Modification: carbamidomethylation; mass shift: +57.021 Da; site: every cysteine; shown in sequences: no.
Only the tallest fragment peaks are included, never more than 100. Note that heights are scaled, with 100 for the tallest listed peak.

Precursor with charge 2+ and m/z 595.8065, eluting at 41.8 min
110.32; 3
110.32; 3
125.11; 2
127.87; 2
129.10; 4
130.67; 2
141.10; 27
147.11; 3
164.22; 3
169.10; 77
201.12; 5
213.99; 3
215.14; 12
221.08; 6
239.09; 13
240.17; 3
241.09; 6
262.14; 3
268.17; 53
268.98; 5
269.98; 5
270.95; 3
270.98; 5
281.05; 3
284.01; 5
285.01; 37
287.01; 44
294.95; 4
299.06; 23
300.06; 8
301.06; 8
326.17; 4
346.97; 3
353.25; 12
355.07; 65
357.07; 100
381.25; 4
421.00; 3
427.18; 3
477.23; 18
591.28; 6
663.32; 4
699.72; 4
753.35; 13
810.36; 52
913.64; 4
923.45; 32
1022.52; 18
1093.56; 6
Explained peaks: 147.11 = y1+, 262.14 = y2+, 477.23 = y5+, 753.35 = y7+, 810.36 = y8+, 923.45 = y9+, 1022.52 = y10+, 1093.56 = y11+, 169.10 = b2+, 268.17 = b3+, 381.25 = b4+, 129.10 = y1-H2O+, 141.10 = a2+, 240.17 = a3+, 353.25 = a4+
Best candidate: PAVLGFEGSAN[Deamidated]K (confident)
Precursor error: +0.5 ppm
Species: Homo sapiens

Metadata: In terms of species, the sample is from Homo sapiens. Enzyme used for proteolysis: trypsin. Precursor fragmentation: HCD.